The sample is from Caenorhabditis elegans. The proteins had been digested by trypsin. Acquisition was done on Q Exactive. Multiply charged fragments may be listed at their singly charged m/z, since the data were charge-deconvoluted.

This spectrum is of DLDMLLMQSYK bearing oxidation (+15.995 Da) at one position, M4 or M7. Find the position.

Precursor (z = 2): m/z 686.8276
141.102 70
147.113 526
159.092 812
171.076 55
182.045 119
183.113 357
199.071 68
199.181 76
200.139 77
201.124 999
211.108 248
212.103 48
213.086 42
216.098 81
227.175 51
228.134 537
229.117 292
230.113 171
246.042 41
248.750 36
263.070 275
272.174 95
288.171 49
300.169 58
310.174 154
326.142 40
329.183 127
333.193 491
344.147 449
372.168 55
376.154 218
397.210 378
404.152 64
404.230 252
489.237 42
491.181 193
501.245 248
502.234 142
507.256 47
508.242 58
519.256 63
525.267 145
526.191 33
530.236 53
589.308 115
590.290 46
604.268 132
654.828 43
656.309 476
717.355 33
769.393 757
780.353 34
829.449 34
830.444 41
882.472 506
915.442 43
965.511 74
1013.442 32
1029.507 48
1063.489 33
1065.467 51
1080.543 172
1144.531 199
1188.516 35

y5 at 656.309, y6 at 769.393 and y7 at 882.472 will fit M4 but will not fit M7. The site of modification is M4; the peptide is DLDM[+15.9949]LLMQSYK.

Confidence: 0.99
Marked peaks: 201.124 = a2, 769.393 = y6, 147.113 = y1, 882.472 = y7, 656.309 = y5, 344.147 = b3, 397.210 = y3, 229.117 = b2, 263.070 = internal DM[+15.9949], 211.108 = b2-H2O, 376.154 = internal LDM[+15.9949], 1144.531 = y9, 491.181 = b4, 1080.543 = y9-CH4SO, 310.174 = y2, 525.267 = y4, 604.268 = b5, 216.098 = internal QS, 199.181 = internal LL-CO, 965.511 = y8-CH4SO, 508.242 = y4-NH3, 227.175 = internal LL, 1029.507 = y8, 507.256 = y4-H2O, 654.828 = p-CH4SO++, 489.237 = internal LDM[+15.9949]L, 1063.489 = b9, 717.355 = b6